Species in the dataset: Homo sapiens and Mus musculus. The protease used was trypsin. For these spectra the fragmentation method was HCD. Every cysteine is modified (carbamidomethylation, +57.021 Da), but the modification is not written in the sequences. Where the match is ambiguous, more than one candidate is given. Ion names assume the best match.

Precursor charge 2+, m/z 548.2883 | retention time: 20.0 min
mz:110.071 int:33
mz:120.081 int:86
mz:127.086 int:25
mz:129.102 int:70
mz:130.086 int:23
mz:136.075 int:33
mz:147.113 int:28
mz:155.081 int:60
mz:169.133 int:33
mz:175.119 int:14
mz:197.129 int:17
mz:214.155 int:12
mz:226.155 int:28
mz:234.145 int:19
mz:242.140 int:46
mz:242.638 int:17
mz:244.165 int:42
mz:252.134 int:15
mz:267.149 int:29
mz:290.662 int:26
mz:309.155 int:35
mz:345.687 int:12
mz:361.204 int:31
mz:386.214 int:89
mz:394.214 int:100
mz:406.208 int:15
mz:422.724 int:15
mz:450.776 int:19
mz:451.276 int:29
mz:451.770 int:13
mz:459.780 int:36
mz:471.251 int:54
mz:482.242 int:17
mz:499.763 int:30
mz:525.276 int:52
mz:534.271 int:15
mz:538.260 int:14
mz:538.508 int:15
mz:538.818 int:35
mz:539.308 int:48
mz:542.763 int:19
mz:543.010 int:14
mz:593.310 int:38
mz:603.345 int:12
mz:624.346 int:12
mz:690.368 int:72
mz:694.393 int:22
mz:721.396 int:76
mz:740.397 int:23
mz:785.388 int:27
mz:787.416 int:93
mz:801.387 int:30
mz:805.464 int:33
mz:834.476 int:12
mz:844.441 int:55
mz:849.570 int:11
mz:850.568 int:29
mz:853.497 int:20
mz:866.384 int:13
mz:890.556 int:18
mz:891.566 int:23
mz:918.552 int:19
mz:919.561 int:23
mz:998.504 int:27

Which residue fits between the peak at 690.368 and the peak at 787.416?
Here the gap is 97.048, a match for proline (P) with its residue mass of 97.053.

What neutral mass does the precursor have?
1094.562 Da, obtained as 2 × (m/z − 1.00728).

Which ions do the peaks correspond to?
175.119 [y1 +R] | 593.310 [y5] | 690.368 [y6 +P] | 345.687 [y6^2+] | 787.416 [y7 +P] | 394.214 [y7^2+] | 844.441 [y8 +G] | 422.724 [y8^2+] | 471.251 [y9^2+ +P] | 499.763 [y10^2+ +G] | 155.081 [b2 +PG] | 252.134 [b3 +P] | 309.155 [b4 +G] | 406.208 [b5 +P] | 127.086 [a2] | 110.071 [immonium H]

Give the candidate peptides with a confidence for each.
PGPGPPPPHSR
Match confidence: 0.99
Alternatives: none in contention

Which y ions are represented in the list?
y1, y5, y6, y7, y8, y9 and y10.

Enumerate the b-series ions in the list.
b2, b3, b4 and b5.

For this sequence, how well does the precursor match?
The expected m/z is 548.2883, making the error -0.1 ppm.